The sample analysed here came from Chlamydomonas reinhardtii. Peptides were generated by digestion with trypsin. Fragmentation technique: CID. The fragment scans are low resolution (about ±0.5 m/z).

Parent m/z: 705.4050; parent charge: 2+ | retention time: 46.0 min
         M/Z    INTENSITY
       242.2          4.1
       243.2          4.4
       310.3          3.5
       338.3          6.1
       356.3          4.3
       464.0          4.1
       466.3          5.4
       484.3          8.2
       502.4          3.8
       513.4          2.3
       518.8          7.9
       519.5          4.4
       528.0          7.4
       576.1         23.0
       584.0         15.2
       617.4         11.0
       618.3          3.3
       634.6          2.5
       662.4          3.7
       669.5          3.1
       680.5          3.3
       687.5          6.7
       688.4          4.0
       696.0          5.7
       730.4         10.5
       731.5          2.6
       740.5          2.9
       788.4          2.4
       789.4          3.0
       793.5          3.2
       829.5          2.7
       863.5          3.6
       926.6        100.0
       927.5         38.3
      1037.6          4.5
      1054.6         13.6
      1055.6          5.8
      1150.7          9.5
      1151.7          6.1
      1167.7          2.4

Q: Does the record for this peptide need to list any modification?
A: The answer is no.

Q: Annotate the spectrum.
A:
* 502.4 = y4+
* 617.4 = y5+ +D
* 730.4 = y6+ +L
* 829.5 = y7+ +V
* 926.6 = y8+ +P
* 464.0 = y8++
* 1054.6 = y9+ +Q
* 528.0 = y9++
* 1167.7 = y10+ +I
* 356.3 = b3+ +ELI
* 484.3 = b4+ +Q
* 680.5 = b6+ +PV
* 793.5 = b7+ +L
* 1150.7 = b10+ +DNQ
* 242.2 = y2-H2O+
* 1037.6 = y9-NH3+
* 338.3 = b3-H2O+
* 466.3 = b4-H2O+
* 662.4 = b6-H2O+
* 618.3 = y5+ iso1
* 731.5 = y6+ iso1
* 927.5 = y8+ iso1
* 1055.6 = y9+ iso1
* 1151.7 = b10+ iso1

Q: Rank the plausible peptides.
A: ELIQPVLDNQLK 99%

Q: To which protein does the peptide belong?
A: Proteasome subunit beta (CHLRE_26g756797v5, A0A2K3CN11), residues 172 to 183.

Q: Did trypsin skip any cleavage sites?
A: None were missed.